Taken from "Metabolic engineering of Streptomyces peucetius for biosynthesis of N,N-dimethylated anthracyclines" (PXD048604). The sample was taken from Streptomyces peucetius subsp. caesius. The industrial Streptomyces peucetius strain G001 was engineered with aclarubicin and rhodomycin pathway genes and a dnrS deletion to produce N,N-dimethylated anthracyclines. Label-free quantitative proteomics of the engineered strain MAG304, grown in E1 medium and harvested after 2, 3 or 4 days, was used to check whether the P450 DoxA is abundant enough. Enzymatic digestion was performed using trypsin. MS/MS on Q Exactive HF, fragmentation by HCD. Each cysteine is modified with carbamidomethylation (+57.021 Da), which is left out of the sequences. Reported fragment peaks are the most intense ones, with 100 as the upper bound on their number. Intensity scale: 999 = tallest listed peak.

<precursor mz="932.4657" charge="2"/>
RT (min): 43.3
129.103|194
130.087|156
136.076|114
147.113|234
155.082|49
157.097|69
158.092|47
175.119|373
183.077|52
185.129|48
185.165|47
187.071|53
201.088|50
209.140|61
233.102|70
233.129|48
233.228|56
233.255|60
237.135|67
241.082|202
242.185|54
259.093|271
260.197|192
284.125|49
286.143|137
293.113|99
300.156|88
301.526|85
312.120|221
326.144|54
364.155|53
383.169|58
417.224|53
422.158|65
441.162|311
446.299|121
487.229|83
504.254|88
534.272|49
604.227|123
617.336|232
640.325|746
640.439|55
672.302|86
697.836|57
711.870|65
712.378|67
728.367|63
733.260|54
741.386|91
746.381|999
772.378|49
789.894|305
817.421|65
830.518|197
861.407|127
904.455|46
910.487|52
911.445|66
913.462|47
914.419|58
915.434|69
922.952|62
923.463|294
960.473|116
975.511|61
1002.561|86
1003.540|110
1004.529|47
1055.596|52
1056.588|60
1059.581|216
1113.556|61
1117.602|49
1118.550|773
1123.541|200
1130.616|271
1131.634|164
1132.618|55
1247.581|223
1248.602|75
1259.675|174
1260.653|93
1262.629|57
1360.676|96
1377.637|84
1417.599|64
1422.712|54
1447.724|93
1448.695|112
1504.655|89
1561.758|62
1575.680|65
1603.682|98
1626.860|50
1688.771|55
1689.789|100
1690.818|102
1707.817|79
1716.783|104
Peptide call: VGELADRYVDELSGGQR
Confidence: very strong
Modified residues: none
Molecular formula: C78H126N24O29
Precursor error: +2.5 ppm
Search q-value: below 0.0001
Protein match: ABC transporter ATP-binding protein (OGH68_07720, A0ABY6I3F8)
Position in protein: 133-149
Protein's organism: Streptomyces peucetius
Observed mass: 1862.917 Da
Order not fixed by the main ion series: V1-G2, L4-A5
What each peak is: 129.103 a2, 136.076 Y immonium, 157.097 b2, 158.092 y1-NH3, 175.119 y1, 185.129 internal LA, 187.071 internal GE, 286.143 b3, 300.156 internal GEL, 417.224 y4, 487.229 y5-NH3, 504.254 y5, 534.272 internal DRYV, 617.336 y6, 640.325 y11 2+, 697.836 y12 2+, 728.367 y7-H2O, 741.386 b7, 746.381 y7, 772.378 b15-H2O 2+, 789.894 y14 2+, 861.407 y8, 904.455 b8, 923.463 precursor-H2O 2+, 960.473 y9, 1118.550 b10, 1123.541 y10, 1247.581 b11, 1262.629 y11-NH3, 1360.676 b12, 1377.637 y12-NH3, 1447.724 b13, 1448.695 y13-NH3, 1561.758 b15, 1689.789 b16, 1690.818 y15-NH3, 1707.817 y15